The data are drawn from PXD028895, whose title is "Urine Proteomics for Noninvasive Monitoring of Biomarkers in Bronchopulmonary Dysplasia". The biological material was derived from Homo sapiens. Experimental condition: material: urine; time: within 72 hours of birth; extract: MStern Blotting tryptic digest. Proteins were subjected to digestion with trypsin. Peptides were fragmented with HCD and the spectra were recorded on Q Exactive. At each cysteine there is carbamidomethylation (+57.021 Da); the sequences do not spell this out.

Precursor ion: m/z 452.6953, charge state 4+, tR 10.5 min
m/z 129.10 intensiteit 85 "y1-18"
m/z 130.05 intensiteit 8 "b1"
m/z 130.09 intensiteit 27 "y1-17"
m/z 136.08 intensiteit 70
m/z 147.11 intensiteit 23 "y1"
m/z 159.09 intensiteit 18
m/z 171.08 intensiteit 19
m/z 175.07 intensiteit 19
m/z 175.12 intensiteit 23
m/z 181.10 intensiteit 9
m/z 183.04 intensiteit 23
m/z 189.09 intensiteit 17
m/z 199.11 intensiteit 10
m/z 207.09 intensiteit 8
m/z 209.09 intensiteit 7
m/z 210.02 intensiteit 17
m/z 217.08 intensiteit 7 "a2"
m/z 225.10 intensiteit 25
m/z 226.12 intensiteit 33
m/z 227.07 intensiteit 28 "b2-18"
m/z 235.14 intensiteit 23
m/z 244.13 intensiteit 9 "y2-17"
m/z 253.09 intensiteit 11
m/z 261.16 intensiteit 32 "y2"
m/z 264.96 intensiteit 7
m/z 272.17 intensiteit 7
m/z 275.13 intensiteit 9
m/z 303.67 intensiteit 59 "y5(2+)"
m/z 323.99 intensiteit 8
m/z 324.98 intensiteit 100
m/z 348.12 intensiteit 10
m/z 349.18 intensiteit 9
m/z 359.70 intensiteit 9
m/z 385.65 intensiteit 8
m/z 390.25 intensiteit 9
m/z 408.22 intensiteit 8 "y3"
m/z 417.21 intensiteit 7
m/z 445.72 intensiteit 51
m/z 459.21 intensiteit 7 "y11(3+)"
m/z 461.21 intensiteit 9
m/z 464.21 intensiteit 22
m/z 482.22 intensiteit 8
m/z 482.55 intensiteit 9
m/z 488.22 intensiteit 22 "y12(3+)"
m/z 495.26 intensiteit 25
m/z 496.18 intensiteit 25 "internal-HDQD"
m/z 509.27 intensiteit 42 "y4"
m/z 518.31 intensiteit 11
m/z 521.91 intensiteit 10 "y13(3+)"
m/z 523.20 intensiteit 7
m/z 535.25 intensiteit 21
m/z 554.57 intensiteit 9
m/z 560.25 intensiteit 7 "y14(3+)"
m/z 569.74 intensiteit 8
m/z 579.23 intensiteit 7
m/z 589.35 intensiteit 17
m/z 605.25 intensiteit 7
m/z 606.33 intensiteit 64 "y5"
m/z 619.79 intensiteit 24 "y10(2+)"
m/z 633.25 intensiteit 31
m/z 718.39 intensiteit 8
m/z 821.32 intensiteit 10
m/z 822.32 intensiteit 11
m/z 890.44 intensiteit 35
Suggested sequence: [+27.9949]-TDTSHHDQDHPTFNK (confidence 80%)
Neutral mass: 1806.752 Da